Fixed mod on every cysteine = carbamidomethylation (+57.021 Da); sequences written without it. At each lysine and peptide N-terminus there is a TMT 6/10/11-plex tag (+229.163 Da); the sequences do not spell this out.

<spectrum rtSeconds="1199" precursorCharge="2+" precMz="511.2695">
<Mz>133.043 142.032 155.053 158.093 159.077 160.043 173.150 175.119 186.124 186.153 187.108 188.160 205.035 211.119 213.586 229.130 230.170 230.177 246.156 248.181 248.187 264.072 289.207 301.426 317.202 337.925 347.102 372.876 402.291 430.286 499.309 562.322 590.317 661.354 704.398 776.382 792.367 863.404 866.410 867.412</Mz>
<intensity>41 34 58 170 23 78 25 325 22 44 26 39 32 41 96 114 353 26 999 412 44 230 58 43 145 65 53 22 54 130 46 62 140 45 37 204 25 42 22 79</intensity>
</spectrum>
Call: SLCADAR - 99%
Precursor mass error: +1.9 ppm
Explained intensity: 64%
Backbone bonds with an ion: 6 of 6
Source protein: Myelin proteolipid protein (Plp1, P60202)
Residues: 199-205
Order not fixed by the main ion series: none
Labelled peaks: immonium C(cam) at 133.043; y1-NH3+ at 158.093; y1+ at 175.119; y2-NH3+ at 229.130; tag ion at 230.170; y2+ at 246.156; a1+ at 289.207; b1+ at 317.202; int(CAD) at 347.102; a2+ at 402.291; b2+ at 430.286; a3+ at 562.322; b3+ at 590.317; b4+ at 661.354; b5+ at 776.382

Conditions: Taxon: Mus musculus. The sample: run type: fraction series; material: hippocampus; time: 12 months of age; extract: RIPA-insoluble fraction (8 M urea, 2% SDS); tmt mix: wild type and N40K transgenic; fraction: 35. Peptides were generated by digestion with trypsin. Which instrument and fragmentation? Q Exactive HF and HCD.